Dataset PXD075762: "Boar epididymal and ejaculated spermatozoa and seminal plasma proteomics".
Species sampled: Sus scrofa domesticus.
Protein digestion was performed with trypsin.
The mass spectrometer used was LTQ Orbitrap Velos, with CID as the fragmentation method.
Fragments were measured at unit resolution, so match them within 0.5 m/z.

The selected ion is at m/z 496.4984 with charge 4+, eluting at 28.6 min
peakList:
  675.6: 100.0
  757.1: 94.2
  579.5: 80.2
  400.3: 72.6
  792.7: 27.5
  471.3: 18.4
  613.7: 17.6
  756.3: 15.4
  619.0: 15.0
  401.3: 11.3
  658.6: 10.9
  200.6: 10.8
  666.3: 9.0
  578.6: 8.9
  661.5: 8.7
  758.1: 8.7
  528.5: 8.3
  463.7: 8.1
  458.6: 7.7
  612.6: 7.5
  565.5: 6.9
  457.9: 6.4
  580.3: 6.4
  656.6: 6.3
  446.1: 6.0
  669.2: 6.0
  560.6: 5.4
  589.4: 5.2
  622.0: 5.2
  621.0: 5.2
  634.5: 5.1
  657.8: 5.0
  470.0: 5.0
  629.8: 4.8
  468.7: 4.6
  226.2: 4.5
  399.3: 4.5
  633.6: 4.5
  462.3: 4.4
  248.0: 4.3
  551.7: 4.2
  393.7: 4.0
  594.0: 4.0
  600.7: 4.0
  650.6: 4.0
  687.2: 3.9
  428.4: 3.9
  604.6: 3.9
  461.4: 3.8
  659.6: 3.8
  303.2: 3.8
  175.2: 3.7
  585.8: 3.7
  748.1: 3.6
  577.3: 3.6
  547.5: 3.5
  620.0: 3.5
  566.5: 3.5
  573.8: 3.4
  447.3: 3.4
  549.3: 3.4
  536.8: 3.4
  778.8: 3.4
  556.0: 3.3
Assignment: SC(cam)PKPTIEHGEIYAPQR - firm, 99%
Calculated monoisotopic mass: 1981.9680 Da
Bonds covered: 7 of 16
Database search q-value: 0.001
Measured neutral mass: 1981.964 Da
Order not shown by the fragments: S1-C2, P3-E11
Assigned peaks: 175.2 = y1 +R; 303.2 = y2 +Q; 400.3 = y3 +P; 200.6 = y3(2+); 471.3 = y4 +A; 634.5 = y5 +Y; 579.5 = y15(3+); 248.0 = b2 +SC(cam); 619.0 = b11(2+); 675.6 = b12(2+) +I; 757.1 = b13(2+) +Y; 792.7 = b14(2+) +A; 666.3 = b12-H2O(2+); 756.3 = y13(2+) or a7; 401.3 = y3 13C